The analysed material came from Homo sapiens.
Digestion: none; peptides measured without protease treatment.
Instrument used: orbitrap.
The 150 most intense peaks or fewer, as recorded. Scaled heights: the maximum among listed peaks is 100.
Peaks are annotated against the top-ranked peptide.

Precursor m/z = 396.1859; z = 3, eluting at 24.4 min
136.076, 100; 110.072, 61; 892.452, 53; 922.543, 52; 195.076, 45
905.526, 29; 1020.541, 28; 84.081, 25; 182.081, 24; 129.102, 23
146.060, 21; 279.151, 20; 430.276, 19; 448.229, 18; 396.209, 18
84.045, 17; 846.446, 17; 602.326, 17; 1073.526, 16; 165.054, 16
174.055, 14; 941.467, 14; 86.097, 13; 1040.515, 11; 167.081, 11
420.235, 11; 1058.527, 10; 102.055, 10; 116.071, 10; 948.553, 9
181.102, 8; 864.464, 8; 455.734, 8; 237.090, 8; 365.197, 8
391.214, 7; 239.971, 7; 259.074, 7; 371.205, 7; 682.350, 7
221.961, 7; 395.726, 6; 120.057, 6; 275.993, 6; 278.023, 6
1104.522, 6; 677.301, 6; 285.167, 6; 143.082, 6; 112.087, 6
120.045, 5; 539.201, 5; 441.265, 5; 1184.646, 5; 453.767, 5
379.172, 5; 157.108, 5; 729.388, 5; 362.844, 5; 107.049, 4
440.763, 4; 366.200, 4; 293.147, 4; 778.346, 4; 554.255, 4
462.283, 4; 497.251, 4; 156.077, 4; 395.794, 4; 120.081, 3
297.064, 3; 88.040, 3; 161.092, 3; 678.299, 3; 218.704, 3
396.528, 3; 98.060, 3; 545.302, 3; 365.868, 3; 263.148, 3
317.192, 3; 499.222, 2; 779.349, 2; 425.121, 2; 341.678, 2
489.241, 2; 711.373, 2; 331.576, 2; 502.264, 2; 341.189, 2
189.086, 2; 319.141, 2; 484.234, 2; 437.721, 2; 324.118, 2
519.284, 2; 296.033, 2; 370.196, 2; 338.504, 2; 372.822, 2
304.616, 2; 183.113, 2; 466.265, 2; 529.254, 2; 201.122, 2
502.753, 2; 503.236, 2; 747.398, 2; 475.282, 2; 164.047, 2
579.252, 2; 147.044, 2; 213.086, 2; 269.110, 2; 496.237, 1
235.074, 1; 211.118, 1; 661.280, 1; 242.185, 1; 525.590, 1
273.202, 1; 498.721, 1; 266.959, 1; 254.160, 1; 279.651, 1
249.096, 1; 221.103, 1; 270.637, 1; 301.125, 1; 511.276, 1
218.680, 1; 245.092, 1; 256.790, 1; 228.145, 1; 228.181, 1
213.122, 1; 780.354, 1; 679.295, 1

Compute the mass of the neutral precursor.
In daltons, 1185.536, from (m/z − 1.00728) × 3.

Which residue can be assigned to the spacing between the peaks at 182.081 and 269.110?
The peaks are 87.029 apart, matching serine (S) with residue mass 87.032.

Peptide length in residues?
The peptide is 9 residues long.

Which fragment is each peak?
| m/z | ion |
|---|---|
| 182.081 | y1 +Y |
| 269.110 | y2 +S |
| 554.255 | y4 +RE |
| 682.350 | y5 +K |
| 341.678 | y5 2+ |
| 391.214 | y6 2+ +V |
| 455.734 | y7 2+ +E |
| 529.254 | y8 2+ +M[Oxidation] |
| 503.236 | b8 2+ |
| 892.452 | y7-H2O |
| 497.251 | y8-CH4SO 2+ |
| 213.086 | b2-CH4SO |
| 259.074 | b2-H2O |
| 941.467 | b8-CH4SO |
| 102.055 | a1 |
| 84.045 | imm(E-H2O) |
| 84.081 | imm(K-NH3) |
| 112.087 | imm(R-NH3) |
| 136.076 | imm(Y) |

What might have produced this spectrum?
EM[Oxidation]EVKRESY
Match confidence: 99%

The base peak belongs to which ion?
That's imm(Y) at m/z 136.076, in other words the immonium ion of tyrosine.

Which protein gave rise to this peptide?
UBX domain-containing protein 4 (UBXN4, Q92575), residues 304 to 312.

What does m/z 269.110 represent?
m/z 269.110 is due to y2, that is, the last 2 residues (SY), charge 1+.